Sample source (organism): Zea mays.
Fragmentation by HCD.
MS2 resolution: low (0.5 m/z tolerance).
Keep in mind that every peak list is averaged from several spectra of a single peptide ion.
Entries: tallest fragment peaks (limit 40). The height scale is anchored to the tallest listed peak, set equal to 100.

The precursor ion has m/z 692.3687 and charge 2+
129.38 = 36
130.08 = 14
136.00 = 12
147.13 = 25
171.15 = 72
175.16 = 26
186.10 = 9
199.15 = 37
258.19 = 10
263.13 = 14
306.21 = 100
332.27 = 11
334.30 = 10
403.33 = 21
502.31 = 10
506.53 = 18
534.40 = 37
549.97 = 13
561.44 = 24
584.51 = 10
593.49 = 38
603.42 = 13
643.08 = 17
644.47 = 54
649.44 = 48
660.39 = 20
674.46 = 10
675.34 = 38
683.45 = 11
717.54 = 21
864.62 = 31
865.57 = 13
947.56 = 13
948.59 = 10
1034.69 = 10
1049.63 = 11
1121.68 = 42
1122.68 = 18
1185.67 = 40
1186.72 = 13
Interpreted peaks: 130.08 [y(1)-NH3] | 147.13 [y(1)] | 171.15 [a(2)] | 199.15 [b(2)] | 258.19 [a(3) or y(2)-NH3] | 332.27 [y(3)] | 403.33 [y(4)] | 502.31 [b(5)-H2O or y(5)] | 506.53 [y(9)^2+] | 549.97 [y(10)^2+] | 584.51 [y(11)-H2O^2+] | 593.49 [y(11)^2+] | 603.42 [y(6)] | 643.08 [y(12)^2+] | 649.44 [b(6)-H2O] | 683.45 [precursor-H2O^2+] | 717.54 [y(7)] | 864.62 [y(8)] | 865.57 [y(8) isotope] | 1185.67 [y(11)] | 1186.72 [y(11) isotope]
Best hit: VVSSM(+15.99)FNTVAGKK
Confidence: 0.99
Modified residues: oxidation on M5
Molecular formula: C60H102N16O19S
Theoretical neutral mass: 1382.7228 Da
Order not fixed by the main ion series: T8-V9, G11-K12